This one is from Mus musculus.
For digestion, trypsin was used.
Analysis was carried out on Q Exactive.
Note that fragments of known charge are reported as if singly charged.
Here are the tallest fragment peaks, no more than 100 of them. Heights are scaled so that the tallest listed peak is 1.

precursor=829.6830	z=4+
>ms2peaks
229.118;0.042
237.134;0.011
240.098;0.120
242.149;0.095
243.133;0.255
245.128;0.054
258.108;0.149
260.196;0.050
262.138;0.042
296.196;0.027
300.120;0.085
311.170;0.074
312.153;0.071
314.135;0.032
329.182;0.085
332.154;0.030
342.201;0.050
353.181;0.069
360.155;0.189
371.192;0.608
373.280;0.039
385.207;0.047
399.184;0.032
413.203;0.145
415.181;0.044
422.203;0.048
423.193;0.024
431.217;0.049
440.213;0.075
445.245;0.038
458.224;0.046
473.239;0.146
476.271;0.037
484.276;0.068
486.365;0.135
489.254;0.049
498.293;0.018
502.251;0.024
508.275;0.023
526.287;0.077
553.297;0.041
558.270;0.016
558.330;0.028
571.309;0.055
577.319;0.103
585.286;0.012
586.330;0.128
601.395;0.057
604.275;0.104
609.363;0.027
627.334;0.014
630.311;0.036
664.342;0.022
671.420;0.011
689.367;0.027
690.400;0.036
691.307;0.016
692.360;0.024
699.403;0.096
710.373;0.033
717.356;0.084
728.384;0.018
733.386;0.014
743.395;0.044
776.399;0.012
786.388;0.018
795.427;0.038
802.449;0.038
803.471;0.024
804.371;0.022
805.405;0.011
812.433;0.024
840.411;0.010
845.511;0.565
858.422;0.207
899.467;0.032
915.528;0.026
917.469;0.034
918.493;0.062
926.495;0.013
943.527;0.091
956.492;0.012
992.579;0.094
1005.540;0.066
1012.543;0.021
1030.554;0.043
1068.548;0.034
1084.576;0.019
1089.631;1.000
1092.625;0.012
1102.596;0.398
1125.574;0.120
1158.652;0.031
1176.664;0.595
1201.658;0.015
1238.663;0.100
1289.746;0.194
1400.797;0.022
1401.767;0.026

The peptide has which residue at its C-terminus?
The residue is lysine (K).

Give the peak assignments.
262.14 (y2), 314.14 (b3-H2O), 413.20 (b4-H2O), 431.22 (b4), 476.27 (y4), 502.25 (b5), 577.32 (y5), 630.31 (b6), 690.40 (y6), 743.40 (b7), 840.41 (b8-H2O), 858.42 (b8), 1005.54 (y9), 1068.55 (b10), 1084.58 (y10-H2O), 1102.60 (y10), 1125.57 (b11), 1201.66 (y11), 1238.66 (b12)

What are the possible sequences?
GHHVAQLDPLGILDADLDSFVPSDLITTIDK (confidence 99%)

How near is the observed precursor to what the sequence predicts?
Theory gives m/z 829.6831; the error is then -0.2 ppm.

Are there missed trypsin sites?
No site was missed.

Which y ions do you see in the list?
y2, y4, y5, y6, y9, y10 and y11.